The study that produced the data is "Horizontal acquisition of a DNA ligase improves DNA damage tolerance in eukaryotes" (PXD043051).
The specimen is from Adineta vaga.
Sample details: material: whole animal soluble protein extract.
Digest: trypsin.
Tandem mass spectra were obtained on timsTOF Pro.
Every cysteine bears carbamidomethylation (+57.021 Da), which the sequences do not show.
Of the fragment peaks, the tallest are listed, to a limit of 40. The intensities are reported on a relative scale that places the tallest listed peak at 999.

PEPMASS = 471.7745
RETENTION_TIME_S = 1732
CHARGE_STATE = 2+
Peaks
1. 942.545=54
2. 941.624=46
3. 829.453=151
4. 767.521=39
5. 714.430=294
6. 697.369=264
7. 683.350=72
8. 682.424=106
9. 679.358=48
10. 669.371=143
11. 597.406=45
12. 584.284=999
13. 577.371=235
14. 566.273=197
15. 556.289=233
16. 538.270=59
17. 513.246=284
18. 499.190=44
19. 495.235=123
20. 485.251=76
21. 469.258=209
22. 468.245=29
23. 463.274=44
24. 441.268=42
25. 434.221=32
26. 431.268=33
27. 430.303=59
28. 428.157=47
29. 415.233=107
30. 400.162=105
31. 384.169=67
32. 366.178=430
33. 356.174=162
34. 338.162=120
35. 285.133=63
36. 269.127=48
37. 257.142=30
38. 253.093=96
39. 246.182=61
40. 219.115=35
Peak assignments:
internal-FA 219.12
y2 246.18
internal-DH 253.09
internal-HF-CO 257.14
internal-HF 285.13
internal-HFA 356.17
b3 366.18
internal-DHF 400.16
y7^2 415.23
y4 430.30
internal-FAIV 431.27
internal-HFAI 469.26
a4 485.25
b4-H2O 495.24
b4 513.25
a5 556.29
b5-H2O 566.27
y5 577.37
b5 584.28
a6 669.37
b6-H2O 679.36
b6 697.37
y6 714.43
y7 829.45
precursor 942.55
Candidate peptides:
* LDHFAIVK, 99%
Modified residues: none
Calculated monoisotopic mass: 941.5335 Da
Mass error: +1.1 ppm